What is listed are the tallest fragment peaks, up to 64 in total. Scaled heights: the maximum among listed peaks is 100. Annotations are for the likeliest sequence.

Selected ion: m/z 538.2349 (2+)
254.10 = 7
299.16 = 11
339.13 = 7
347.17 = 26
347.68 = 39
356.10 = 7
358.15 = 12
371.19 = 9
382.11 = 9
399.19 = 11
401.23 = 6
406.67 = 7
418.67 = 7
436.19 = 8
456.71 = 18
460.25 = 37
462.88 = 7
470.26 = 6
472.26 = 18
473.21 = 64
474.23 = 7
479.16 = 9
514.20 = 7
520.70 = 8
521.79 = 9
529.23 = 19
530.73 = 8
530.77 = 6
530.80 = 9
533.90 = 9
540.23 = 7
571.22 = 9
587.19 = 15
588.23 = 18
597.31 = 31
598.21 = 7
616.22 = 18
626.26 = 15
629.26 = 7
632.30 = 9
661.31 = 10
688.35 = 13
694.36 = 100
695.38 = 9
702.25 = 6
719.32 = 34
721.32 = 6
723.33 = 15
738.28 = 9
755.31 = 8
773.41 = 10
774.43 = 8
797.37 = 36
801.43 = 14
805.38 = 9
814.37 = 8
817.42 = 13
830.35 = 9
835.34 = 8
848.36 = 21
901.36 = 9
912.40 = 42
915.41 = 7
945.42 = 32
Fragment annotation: 347.17 = y3+ +GDR | 460.25 = y4+ +L | 597.31 = y5+ +H | 299.16 = y5++ | 694.36 = y6+ +P | 347.68 = y6++ | 797.37 = y7+ +C | 399.19 = y7++ | 912.40 = y8+ +D | 456.71 = y8++ | 382.11 = b3+ +YDC | 479.16 = b4+ +P | 616.22 = b5+ +H | 901.36 = b8+ +LGD | 598.21 = b5-H2O+ | 588.23 = a5+ | 529.23 = prec-H2O++
Putative peptide: YDCPHLGDR
How sure: confident
Chemical formula: C45H66N14O15S
Matched intensity: 45%
Cleavages seen: 7 of 8
Order not shown by the fragments: G7-D8

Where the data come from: Species sampled: Adineta vaga. The sample: material: whole animal soluble protein extract. Peptides were generated by digestion with trypsin. Data were collected on timsTOF Pro.